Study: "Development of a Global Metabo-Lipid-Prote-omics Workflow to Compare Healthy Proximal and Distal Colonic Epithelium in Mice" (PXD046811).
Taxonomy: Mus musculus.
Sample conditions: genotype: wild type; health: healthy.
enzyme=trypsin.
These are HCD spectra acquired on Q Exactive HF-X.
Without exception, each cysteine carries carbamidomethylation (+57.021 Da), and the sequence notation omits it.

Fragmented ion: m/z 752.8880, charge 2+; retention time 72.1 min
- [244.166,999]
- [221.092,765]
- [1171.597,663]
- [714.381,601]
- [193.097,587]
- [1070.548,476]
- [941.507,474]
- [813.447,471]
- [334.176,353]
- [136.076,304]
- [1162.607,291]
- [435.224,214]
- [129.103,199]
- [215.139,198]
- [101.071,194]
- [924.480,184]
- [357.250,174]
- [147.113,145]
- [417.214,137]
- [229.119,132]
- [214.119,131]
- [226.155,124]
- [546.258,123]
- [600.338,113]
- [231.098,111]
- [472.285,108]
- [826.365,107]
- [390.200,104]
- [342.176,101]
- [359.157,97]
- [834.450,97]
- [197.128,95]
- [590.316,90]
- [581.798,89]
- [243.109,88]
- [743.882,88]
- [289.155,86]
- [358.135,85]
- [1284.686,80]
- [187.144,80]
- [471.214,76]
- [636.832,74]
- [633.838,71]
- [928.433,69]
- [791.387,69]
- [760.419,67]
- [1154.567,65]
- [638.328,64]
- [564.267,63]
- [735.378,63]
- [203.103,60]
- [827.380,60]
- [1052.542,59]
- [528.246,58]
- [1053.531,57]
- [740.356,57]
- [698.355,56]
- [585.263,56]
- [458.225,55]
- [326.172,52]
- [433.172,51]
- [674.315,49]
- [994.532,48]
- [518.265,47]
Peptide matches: {"GYLTEQVNQDLPK": "99%"}
Chemical formula: C66H105N17O23; Explained intensity: 83%; Bonds covered: 10 of 12; Source protein: Phosphoenolpyruvate carboxykinase [GTP], mitochondrial (Pck2, Q8BH04); Species: Mus musculus
Fragment annotation: 244.166: y2, 221.092: b2, 1171.597: y10, 714.381: y6, 193.097: a2, 1070.548: y9, 941.507: y8, 813.447: y7, 334.176: b3, 136.076: imm. Y, 435.224: b4, 129.103: y1-H2O, 215.139: internal LT, 101.071: imm. Q, 924.480: y8-NH3, 357.250: y3, 147.113: y1, 417.214: b4-H2O, 229.119: internal DL, 214.119: internal VN, 226.155: y2-H2O, 546.258: b5-H2O, 600.338: y5, 231.098: internal TE, 342.176: internal QVN, 359.157: internal TEQ, 197.128: internal LT-H2O, 243.109: internal NQ, 743.882: precursor-H2O^2, 358.135: internal NQD, 1284.686: y11, 187.144: internal LT-CO, 633.838: y11-H2O^2, 791.387: b7, 1154.567: y10-NH3, 564.267: b5, 203.103: internal TE-CO, 1052.542: y9-H2O, 1053.531: y9-NH3, 458.225: internal TEQV, 326.172: internal DLP, 674.315: b6-H2O